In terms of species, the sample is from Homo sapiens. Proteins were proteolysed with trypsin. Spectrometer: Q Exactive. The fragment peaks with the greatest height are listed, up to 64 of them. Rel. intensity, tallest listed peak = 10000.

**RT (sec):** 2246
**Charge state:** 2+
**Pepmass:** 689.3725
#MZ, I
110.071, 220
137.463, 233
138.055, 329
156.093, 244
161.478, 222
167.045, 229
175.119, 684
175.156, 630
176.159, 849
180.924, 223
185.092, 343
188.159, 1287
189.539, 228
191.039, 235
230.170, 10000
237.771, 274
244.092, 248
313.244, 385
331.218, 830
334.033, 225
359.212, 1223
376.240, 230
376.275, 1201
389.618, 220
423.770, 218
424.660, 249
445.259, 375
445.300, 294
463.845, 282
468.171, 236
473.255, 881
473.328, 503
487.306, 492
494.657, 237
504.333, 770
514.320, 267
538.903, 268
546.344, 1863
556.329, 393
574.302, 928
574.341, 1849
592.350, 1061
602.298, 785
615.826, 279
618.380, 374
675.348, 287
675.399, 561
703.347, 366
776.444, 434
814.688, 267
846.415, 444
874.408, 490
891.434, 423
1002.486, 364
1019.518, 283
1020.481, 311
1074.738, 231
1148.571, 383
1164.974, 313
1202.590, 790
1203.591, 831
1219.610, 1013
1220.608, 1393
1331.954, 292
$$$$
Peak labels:
376.275  y1
504.333  y2
618.380  y3
675.399  y4
776.444  y5
1019.518  y7
359.212  b1
473.255  b2
602.298  b3
703.347  b4
874.408  b6
487.306  y2-NH3
331.218  a1
445.259  a2
574.302  a3
675.348  a4
846.415  a6
230.170  tag ion
ID: [TMT6plex]-ENETGNQK[TMT6plex] (firm, 99%)
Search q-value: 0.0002 | From protein: DnaJ homolog subfamily C member 14 (DNAJC14, Q6Y2X3) | Position in protein: 110-117 | Residues the ladder does not order: none